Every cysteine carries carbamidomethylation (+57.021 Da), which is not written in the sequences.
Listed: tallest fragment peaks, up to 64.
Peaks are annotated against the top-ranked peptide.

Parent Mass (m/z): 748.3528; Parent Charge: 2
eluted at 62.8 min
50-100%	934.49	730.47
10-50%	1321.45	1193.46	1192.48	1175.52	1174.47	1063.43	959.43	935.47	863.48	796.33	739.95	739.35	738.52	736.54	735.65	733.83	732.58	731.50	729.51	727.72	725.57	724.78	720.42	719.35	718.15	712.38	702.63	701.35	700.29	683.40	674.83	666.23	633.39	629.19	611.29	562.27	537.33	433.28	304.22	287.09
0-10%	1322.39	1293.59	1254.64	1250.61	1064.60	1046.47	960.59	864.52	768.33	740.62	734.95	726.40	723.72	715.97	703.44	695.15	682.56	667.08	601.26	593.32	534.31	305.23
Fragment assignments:
| m/z | ion |
|---|---|
| 537.33 | y4 |
| 700.29 | y5 +Y |
| 863.48 | y6 +Y |
| 934.49 | y7 +A |
| 1063.43 | y8 +E |
| 1192.48 | y9 +E |
| 674.83 | y10²⁺ +R |
| 304.22 | b2 +FR |
| 433.28 | b3 +E |
| 562.27 | b4 +E |
| 633.39 | b5 +A |
| 796.33 | b6 +Y |
| 959.43 | b7 +Y |
| 1046.47 | b8 +S |
| 1174.47 | b9 +Q |
| 1321.45 | b10 +F |
| 287.09 | b2-NH3 |
| 534.31 | a4 |
| 768.33 | a6 |
| 1293.59 | a10 |
| 739.35 | parent-H2O²⁺ |
| 701.35 | y5 M+1 |
| 864.52 | y6 M+1 |
| 935.47 | y7 M+1 |
| 960.59 | b7 M+1 |
| 1064.60 | y8 M+1 |
| 1193.46 | y9 M+1 |
| 1322.39 | b10 M+1 |
Sequences that fit:
#1 FREEAYYSQFR 99%
Calculated mass: 1494.6892 Da
Precursor error: +1.2 ppm
Intensity explained: 45%
Bonds covered: 10 of 10
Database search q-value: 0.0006
From protein: tRNA threonylcarbamoyladenosine dehydratase 2 (TCD2, P36101)
Protein positions: 437-447
Observed mass: 1494.691 Da
Residues the ladder does not order: none

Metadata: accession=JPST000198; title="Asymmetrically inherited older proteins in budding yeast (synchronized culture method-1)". Sample: Saccharomyces cerevisiae. Sample conditions: material: daughter cells; treatment: alpha-factor synchronization; time: one cell cycle after G1 release; fraction: fraction 11. Proteolysis was carried out with trypsin. Data were collected on LTQ Orbitrap. MS2 resolution: low (0.5 m/z tolerance).